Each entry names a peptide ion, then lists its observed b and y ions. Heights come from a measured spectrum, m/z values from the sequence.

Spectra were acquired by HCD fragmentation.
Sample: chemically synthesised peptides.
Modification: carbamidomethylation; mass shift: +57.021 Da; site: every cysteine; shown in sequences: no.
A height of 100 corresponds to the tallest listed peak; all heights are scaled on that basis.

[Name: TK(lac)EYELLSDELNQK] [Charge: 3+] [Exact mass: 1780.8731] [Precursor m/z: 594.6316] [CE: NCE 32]
peak_mz    Height     Ion
147.11     42         y1
275.17     22         y2
302.17     66         b2
373.69     2          y6²⁺
389.21     39         y3
417.20     9          y7²⁺
431.21     60         b3
473.75     2          y8²⁺
502.30     41         y4
518.76     1          b8²⁺
576.28     3          b9²⁺
594.28     21         b4
631.34     53         y5
723.32     54         b5
746.37     61         y6
818.39     26         b13²⁺
833.40     100        y7
836.40     51         b6
946.48     20         y8
949.49     10         b7
1036.52    3          b8

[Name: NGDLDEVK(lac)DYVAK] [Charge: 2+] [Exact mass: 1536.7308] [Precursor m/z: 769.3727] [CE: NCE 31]
peak_mz    Height     Ion
147.11     50         y1
218.15     70         y2
287.10     1          b3
317.22     27         y3
447.75     1          y7²⁺
480.28     34         y4
515.21     1          b5
569.78     2          y9²⁺
595.31     45         y5
611.27     24         b10²⁺
626.33     1          y10²⁺
644.25     1          b6
660.80     2          b11²⁺
696.32     2          b12²⁺
712.35     2          y12²⁺
743.32     1          b7
795.42     100        y6
894.49     48         y7
943.44     2          b8
1023.54    72         y8
1138.56    98         y9
1251.65    16         y10
1391.63    1          b12
1423.70    5          y12

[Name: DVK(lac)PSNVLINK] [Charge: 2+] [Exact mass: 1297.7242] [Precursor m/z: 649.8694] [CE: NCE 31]
peak_mz    Height     Ion
147.11     16         y1
215.10     22         b2
261.16     15         y2
357.18     4          b6²⁺
374.24     14         y3
415.22     38         b3
442.76     11         y8²⁺
487.32     13         y4
542.82     21         y9²⁺
586.39     2          y5
592.36     1          y10²⁺
700.44     4          y6
713.35     3          b6
787.47     7          y7
812.41     1          b7
884.52     100        y8
925.50     1          b8
1084.64    9          y9

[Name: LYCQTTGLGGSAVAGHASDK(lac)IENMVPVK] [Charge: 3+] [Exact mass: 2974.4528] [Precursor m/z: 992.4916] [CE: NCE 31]
peak_mz    Height     Ion
147.11     31         y1
246.18     8          y2
277.15     18         b2
287.18     2          y5²⁺
343.23     100        y3
344.20     1          y6²⁺
442.30     7          y4
565.32     1          y9²⁺
687.39     3          y6
798.91     3          y14²⁺
816.43     11         y7
822.89     2          b17²⁺
834.42     8          y15²⁺
883.96     1          y16²⁺
919.48     2          y17²⁺
923.92     7          b19²⁺
929.51     4          y8
962.99     4          y18²⁺
991.50     5          y19²⁺
994.47     1          b9
1020.01    24         y20²⁺
1076.56    10         y21²⁺
1080.52    1          b21²⁺
1105.07    12         y22²⁺
1129.63    4          y9
1138.52    4          b11
1155.59    17         y23²⁺
1202.07    1          b23²⁺
1206.12    7          y24²⁺
1244.66    3          y10
1267.59    1          b24²⁺
1270.14    3          y25²⁺
1308.63    2          b13
1331.69    4          y11
1350.16    2          y26²⁺
1402.72    11         y12
1436.68    1          b15
1539.78    2          y13
1596.81    8          y14
1644.78    1          b17
1667.84    6          y15

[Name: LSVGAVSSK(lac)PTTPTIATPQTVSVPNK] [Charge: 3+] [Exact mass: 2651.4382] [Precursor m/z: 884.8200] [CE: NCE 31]
peak_mz    Height     Ion
131.08     11         y2²⁺
147.11     25         y1
201.12     22         b2
261.16     2          y2
300.19     10         b3
357.21     8          b4
358.21     100        y3
428.25     4          b5
457.28     6          y4
485.27     11         y9²⁺
527.32     29         b6
535.80     8          y10²⁺
544.31     30         y5
550.30     2          b11²⁺
678.38     33         y13²⁺
699.88     5          b14²⁺
701.38     20         b8
901.50     31         b9
969.54     50         y9
1005.54    51         b20²⁺
1063.57    8          y20²⁺
1070.58    45         y10
1099.60    13         b11
1113.10    3          y21²⁺
1141.62    30         y11
1200.65    23         b12
1355.75    2          y13

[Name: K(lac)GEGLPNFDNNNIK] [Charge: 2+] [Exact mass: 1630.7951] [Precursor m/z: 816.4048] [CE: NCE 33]
peak_mz    Height     Ion
147.11     52         y1
258.14     87         b2
260.20     12         y2
374.24     10         y3
387.19     50         b3
444.21     41         b4
488.28     9          y4
557.29     23         b5
602.33     27         y5
717.35     10         y6
864.42     11         y7
978.46     10         y8
1075.52    100        y9

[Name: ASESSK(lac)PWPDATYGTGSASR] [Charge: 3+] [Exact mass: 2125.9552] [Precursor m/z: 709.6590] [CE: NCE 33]
peak_mz    Height     Ion
159.08     20         b2
175.12     25         y1
262.15     3          y2
288.12     5          b3
333.19     7          y3
375.15     6          b4
420.22     9          y4
477.24     34         y5
578.29     24         y6
591.77     13         y12²⁺
635.31     100        y7
662.30     9          b6
684.81     3          y13²⁺
733.34     3          y14²⁺
759.35     2          b7
798.37     49         y8
899.42     28         y9
945.43     8          b8
970.46     20         y10
1085.49    17         y11
1182.54    53         y12
1465.67    6          y14

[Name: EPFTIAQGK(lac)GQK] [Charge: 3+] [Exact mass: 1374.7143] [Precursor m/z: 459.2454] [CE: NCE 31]
peak_mz    Height     Ion
147.11     35         y1
227.10     3          b2
266.66     5          y4²⁺
275.17     9          y2
332.19     64         y3
359.20     19         y6²⁺
394.72     4          y7²⁺
451.26     14         y8²⁺
475.22     17         b4
532.31     18         y4
575.32     1          y10²⁺
588.30     10         b5
589.33     100        y5
623.84     1          y11²⁺
659.34     13         b6
717.39     35         y6
787.40     1          b7
788.43     45         y7
844.42     1          b8
901.51     19         y8
1002.56    1          y9

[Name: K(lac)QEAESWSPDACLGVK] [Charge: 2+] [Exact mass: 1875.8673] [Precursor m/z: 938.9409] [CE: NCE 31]
peak_mz    Height     Ion
147.11     99         y1
246.18     13         y2
303.20     30         y3
329.18     100        b2
416.29     26         y4
458.22     66         b3
576.32     61         y5
615.77     7          b10²⁺
651.29     3          b11²⁺
745.34     11         b6
774.85     11         y14²⁺
946.47     22         y9
1230.53    40         b10
1301.56    6          b11
1348.62    18         y12

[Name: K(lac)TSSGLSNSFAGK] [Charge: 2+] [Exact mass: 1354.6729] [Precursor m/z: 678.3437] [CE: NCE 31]
peak_mz    Height     Ion
147.11     29         y1
204.13     30         y2
275.17     33         y3
302.17     24         b2
312.16     3          y6²⁺
389.20     19         b3
412.22     9          y8²⁺
484.25     15         y10²⁺
509.27     10         y5
533.26     4          b5
605.29     27         b12²⁺
623.31     3          y6
646.34     27         b6
710.35     24         y7
733.37     3          b7
880.45     30         y9
967.48     26         y10
1054.52    100        y11
1155.56    41         y12

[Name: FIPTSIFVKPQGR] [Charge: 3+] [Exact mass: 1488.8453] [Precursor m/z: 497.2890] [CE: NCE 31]
peak_mz    Height     Ion
175.12     89         y1
232.14     13         y2
261.16     51         b2
293.18     5          y5²⁺
342.71     4          y6²⁺
416.25     23         y7²⁺
457.25     80         y4
472.79     19         y8²⁺
516.30     27         y9²⁺
517.31     9          b9²⁺
546.29     14         b5
566.83     46         y10²⁺
585.35     56         y5
615.35     100        y11²⁺
684.42     27         y6
831.48     53         y7
944.57     6          y8
1031.60    14         y9
1033.61    1          b9
1132.65    4          y10